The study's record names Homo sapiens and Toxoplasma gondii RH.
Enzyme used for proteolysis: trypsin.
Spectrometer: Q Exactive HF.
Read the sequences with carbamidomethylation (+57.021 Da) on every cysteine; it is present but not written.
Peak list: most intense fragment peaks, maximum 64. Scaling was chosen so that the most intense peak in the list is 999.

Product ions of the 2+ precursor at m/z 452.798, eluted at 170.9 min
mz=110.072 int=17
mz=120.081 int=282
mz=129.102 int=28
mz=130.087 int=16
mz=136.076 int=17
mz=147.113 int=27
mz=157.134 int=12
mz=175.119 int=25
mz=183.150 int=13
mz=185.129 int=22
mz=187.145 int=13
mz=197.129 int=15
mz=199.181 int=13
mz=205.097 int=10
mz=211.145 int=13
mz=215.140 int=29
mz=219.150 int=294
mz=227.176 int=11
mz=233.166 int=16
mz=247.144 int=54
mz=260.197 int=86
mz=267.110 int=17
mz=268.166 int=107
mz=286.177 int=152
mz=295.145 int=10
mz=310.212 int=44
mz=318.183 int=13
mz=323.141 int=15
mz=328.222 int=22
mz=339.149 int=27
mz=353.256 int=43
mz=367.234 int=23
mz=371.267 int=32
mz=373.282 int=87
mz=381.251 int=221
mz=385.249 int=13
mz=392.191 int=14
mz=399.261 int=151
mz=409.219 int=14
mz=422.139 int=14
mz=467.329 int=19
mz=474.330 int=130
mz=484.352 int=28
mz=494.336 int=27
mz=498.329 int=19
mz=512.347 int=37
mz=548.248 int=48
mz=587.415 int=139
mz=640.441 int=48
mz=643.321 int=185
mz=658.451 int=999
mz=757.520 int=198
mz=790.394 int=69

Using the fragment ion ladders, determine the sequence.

The precursor at m/z 452.798, charge 2+, has a neutral mass of 903.581 Da.

The y series goes from the C-terminus, and its starting value is water plus a proton (19.018):
y1 147.113: +128.095 = K
y2 260.197: +113.084 = L/I
y3 373.282: +113.085 = L/I
y4 474.330: +101.048 = T
y5 587.415: +113.085 = L/I
y6 658.451: +71.036 = A
y7 757.520: +99.069 = V
Gap between the last y ion and the whole peptide (MH+): 147.07 = F

b series | from N-terminus | start H+ (1.007):
b2 247.144: +246.137 = possibly F + V
b3 318.183: +71.039 = A

Record: peptide FVALTLLK, matched; mass 903.579 Da, calculated. These steps cannot tell L from I.

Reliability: 99%
Annotated peaks: 147.113: y1 +K, 260.197: y2 +L, 373.282: y3 +L, 474.330: y4 +T, 587.415: y5 +L, 658.451: y6 +A, 757.520: y7 +V, 247.144: b2 +FV, 318.183: b3 +A, 129.102: y1-H2O, 130.087: y1-NH3, 640.441: y6-H2O, 219.150: a2, 157.134: int(AL-CO), 185.129: int(AL), 187.145: int(LT-CO), 197.129: int(LT-H2O), 199.181: int(LL-CO), 215.140: int(LT), 227.176: int(LL), 268.166: int(ALT-H2O), 286.177: int(ALT), 310.212: int(LTL-H2O), 328.222: int(LTL), 399.261: int(ALTL), 120.081: imm(F)